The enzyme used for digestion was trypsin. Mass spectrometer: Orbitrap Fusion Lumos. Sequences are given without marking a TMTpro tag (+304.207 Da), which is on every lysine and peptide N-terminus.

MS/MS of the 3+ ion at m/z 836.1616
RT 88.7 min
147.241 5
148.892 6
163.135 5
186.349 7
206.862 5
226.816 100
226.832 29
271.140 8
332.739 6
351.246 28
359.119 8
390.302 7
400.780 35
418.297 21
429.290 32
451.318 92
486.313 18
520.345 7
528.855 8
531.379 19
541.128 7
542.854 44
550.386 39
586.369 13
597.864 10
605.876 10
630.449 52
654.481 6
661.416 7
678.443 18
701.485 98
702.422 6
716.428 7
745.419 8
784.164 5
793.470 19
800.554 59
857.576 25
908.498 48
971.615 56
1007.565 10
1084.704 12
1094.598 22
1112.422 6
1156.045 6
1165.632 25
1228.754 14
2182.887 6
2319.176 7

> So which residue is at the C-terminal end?
Lysine, written K.

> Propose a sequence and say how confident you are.
ILVAVGNISGIASVDDQVK [99%]

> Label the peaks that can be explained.
y1 451.318
y2 550.386
y3 678.443
y4 793.470
y5 908.498
y6 1007.565
y7 1094.598
y8 1165.632
b1 418.297
b2 531.379
b3 630.449
b4 701.485
b5 800.554
b6 857.576
b7 971.615
b8 1084.704
b10 1228.754
y3-NH3 661.416
a1 390.302
VGN internal 271.140
DDQ internal 359.119